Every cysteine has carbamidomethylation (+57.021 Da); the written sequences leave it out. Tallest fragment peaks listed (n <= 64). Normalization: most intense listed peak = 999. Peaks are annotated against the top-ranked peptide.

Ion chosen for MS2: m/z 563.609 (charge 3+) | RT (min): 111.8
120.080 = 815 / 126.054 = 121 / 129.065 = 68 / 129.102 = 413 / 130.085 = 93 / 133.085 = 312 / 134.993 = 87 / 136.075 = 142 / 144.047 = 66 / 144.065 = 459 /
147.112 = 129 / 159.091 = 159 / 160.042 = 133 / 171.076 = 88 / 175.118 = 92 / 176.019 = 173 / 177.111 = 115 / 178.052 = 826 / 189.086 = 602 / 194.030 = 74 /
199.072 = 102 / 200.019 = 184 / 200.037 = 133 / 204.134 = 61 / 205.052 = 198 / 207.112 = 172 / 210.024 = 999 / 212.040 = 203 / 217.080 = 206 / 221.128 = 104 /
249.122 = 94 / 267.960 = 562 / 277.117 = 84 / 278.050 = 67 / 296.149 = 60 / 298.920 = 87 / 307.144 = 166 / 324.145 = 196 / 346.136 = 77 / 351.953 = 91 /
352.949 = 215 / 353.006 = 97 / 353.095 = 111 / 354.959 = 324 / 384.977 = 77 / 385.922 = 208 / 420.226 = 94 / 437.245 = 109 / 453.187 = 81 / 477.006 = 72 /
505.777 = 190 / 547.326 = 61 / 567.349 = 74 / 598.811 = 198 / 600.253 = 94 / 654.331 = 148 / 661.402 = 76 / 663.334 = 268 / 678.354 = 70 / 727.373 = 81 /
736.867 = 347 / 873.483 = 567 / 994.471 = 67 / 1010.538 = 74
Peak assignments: 147.112 -> y1; 307.144 -> y2; 420.226 -> y3; 661.402 -> y5; 873.483 -> y7; 437.245 -> y7++; 1010.538 -> y8; 505.777 -> y8++; 598.811 -> y9++; 663.334 -> y10++; 736.867 -> y11++; 217.080 -> b2; 129.102 -> y1-H2O; 130.085 -> y1-NH3; 654.331 -> y10-H2O++; 199.072 -> b2-H2O; 346.136 -> b3-H2O; 189.086 -> a2; 453.187 -> EWH internal; 567.349 -> PDKLL internal; 600.253 -> FEWH internal; 727.373 -> PDKLLC internal; 120.080 -> imm(F); 159.091 -> imm(W)
Possible peptides:
1. DTFEWHPDKLLCK (confidence 0.99)
Monoisotopic mass: 1687.8028 Da
Explained intensity: 41%
Cleavages seen: 9 of 12
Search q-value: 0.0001
Measured neutral mass: 1687.805 Da
Order not fixed by the main ion series: D1-T2, P7-D8, K9-L10

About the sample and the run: The study covers Homo sapiens and Mus musculus. Protease: trypsin. Spectra were acquired on Q Exactive.